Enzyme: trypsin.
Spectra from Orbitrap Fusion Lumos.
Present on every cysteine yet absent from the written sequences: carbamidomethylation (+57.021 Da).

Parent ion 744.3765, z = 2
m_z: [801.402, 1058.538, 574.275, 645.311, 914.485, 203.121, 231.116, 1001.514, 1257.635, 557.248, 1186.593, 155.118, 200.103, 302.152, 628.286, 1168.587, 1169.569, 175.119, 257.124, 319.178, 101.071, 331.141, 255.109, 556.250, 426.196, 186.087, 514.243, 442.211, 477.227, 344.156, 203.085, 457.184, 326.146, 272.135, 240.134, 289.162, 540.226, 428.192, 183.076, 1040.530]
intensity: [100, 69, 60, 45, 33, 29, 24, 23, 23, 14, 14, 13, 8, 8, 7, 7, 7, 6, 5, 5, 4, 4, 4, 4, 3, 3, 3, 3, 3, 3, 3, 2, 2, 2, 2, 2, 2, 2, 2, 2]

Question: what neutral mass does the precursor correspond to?
First m/z − 1.00728, then × 2: 1486.738 Da.

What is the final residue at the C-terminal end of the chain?
R, arginine.

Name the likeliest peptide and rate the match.
VMAQGSIGVAPGMNR [99%]

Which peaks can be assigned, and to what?
imm Q 101.07, y1 175.12, int(QG) 186.09, int(AQ) 200.10, int(MA) 203.09, a2 203.12, b2 231.12, int(AQG) 257.12, y2-NH3 272.14, y2 289.16, b3 302.15, int(MAQ) 331.14, int(AQGS) 344.16, y4 477.23, b6-H2O 556.25, y6-NH3 628.29, y6 645.31, y8 801.40, y10 1001.51, y11-H2O 1040.53, y11 1058.54, y12-H2O 1168.59, y12-NH3 1169.57, y12 1186.59, y13 1257.64

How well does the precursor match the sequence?
Calculation gives m/z 744.3765, hence an error of 0.0 ppm.

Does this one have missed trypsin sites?
It has none.

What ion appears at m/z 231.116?
The m/z 231.116 peak is b2, meaning the first 2 residues (VM), charge 1+.